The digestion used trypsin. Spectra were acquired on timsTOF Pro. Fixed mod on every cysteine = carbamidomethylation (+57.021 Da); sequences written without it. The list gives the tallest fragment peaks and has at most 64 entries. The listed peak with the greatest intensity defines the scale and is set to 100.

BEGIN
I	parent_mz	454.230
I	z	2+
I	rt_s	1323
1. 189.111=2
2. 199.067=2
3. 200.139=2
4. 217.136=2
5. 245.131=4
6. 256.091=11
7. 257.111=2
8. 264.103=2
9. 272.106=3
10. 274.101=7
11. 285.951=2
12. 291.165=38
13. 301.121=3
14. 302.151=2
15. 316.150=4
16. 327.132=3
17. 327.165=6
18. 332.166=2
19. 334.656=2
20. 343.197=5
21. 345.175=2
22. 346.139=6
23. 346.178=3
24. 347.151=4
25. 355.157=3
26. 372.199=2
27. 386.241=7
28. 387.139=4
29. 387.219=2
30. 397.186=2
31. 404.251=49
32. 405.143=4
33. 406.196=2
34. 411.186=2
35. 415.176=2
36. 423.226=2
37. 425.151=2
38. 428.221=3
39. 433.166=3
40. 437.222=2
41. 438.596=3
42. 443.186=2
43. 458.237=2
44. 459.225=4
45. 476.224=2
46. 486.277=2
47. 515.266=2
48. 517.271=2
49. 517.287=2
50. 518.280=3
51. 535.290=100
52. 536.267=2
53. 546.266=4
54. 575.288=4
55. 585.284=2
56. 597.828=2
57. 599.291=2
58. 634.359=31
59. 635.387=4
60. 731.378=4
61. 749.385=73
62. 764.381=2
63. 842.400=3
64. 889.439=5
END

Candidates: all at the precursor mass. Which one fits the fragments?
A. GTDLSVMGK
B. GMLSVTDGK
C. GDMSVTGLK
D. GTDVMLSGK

D (GTDVMLSGK). In terms of matched b and y ions, the counts are 3 for A, 1 for B, 0 for C and 6 for D.

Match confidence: 99%
Identified fragments: ML-28 internal (217.136) | ML internal (245.131) | b3-18 (256.091) | b3 (274.101) | y3 (291.165) | TDV internal (316.150) | MLS internal (332.166) | b4-18 (355.157) | y4-18 (386.241) | y4-17 (387.219) | y4 (404.251) | DVML internal (459.225) | y5-18 (517.287) | y5 (535.290) | b6-18 (599.291) | y6 (634.359) | y7-18 (731.378) | y7 (749.385)